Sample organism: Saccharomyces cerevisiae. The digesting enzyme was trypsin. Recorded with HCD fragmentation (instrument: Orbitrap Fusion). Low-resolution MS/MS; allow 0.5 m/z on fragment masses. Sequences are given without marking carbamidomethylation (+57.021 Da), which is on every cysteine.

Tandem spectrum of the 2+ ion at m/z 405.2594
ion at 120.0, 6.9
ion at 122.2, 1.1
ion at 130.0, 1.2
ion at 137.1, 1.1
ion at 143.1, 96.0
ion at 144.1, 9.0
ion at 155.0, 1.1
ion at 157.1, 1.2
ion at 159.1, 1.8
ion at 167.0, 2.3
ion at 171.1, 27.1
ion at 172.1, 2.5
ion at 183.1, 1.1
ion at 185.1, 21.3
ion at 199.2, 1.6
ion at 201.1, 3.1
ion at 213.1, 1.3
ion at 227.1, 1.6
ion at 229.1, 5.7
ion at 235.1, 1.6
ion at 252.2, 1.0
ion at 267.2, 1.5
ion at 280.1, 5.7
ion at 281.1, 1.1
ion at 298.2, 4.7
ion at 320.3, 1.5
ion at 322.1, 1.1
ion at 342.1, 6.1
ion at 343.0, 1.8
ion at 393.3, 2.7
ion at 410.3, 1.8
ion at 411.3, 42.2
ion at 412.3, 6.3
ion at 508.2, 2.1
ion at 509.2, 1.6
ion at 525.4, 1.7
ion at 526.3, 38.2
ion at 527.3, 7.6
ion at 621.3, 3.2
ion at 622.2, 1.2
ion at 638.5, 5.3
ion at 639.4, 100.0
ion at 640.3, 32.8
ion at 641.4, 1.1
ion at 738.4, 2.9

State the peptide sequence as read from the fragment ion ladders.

The neutral mass is 808.504 Da for the 2+ precursor at m/z 405.2594.

Reading the y ions from the C-terminus, with water plus a proton (19.018) as the start:
y? 185.1: +166.1 = an unread stretch
y? 298.2: +113.1 = L/I
y? 411.3: +113.1 = L/I
y? 526.3: +115.0 = D
y? 639.4: +113.1 = L/I
y? 738.4: +99.0 = V
MH+ exceeds the last y ion by 71.1, corresponding to A

Partial sequence: AVLDLL[166.1]. Leu and Ile weigh the same, so both are written L.

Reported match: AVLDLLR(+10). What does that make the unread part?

- R(+10): calculated 166.109, observed 166.1
Its calculated mass is 808.505 Da, and the precursor gives 808.504.

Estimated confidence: 95%
Explained peaks:
  639.4 y5
  143.1 a2
  411.3 y3
  526.3 y4
  640.3 y5 isotope
  171.1 b2
  185.1 y1
  527.3 y4 isotope
  412.3 y3 isotope
  280.1 y2-H2O
  298.2 y2
  621.3 y5-H2O
  738.4 y6
  393.3 y3-H2O
  167.0 y1-H2O
  508.2 y4-H2O
  622.2 y5-H2O isotope